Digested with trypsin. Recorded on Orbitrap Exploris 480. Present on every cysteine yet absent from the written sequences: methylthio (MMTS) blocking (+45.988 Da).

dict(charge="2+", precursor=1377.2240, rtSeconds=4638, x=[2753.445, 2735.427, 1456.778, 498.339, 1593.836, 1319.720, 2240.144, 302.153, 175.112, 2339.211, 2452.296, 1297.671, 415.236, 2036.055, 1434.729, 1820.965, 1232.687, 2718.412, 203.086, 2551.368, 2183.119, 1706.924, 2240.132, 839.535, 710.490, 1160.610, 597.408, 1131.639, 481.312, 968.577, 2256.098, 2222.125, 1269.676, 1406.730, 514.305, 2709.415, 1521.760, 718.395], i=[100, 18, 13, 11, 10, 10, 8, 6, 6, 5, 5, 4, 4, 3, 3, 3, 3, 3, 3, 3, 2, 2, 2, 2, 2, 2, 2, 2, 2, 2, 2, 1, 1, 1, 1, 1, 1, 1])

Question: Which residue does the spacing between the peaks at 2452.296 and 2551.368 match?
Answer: The spacing comes out at 99.072. That corresponds to valine (V), residue mass 99.068.

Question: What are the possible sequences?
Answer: AMVLVGFSQNLHHSTYEELVPLIR
Probability: 99%
Next best: -

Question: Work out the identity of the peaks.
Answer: y4 498.339, y5 597.408, y6 710.490, y7 839.535, y8 968.577, y9 1131.639, y10 1232.687, y11 1319.720, y12 1456.778, y13 1593.836, y14 1706.924, y15 1820.965, y17 2036.055, y18 2183.119, y19 2240.144, y20 2339.211, y21 2452.296, y22 2551.368, b2 203.086, b3 302.153, b4 415.236, b5 514.305, b7 718.395, b11 1160.610, b12 1297.671, b13 1434.729, b14 1521.760, b20 2256.098, y4-NH3 481.312, y19-H2O 2222.125, a12 1269.676, a13 1406.730, p 2753.445

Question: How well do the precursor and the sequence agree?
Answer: Taking 1377.2258 as the calculated m/z, the error equals -1.3 ppm.